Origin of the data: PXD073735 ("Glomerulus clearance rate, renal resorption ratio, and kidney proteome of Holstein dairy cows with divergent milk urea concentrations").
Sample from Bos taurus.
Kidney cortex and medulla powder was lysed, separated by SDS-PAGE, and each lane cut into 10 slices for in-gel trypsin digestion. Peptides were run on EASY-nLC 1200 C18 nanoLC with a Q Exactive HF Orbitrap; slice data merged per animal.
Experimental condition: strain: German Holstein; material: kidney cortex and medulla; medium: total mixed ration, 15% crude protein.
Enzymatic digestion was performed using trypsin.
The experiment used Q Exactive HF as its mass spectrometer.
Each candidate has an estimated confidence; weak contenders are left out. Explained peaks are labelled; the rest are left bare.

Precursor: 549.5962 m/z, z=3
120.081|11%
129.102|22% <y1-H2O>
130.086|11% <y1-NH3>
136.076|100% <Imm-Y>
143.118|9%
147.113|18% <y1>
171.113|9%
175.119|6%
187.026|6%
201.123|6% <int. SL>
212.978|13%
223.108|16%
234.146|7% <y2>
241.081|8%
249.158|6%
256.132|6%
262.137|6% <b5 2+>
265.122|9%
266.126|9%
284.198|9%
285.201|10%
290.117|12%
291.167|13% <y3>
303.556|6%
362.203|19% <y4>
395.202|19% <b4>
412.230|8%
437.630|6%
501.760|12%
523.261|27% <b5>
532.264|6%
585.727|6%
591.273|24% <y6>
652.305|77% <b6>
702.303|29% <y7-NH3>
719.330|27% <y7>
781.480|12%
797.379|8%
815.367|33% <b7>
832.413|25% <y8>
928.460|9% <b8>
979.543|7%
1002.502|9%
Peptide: HGSLQEYLQNDAGSK
Reliability: 99%
Mods: none; Molecular formula: C69H107N21O26; Calculated monoisotopic mass: 1645.7696 Da; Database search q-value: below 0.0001; Species: Bos taurus; Residues whose order the peaks leave open: H1-L4, N10-D11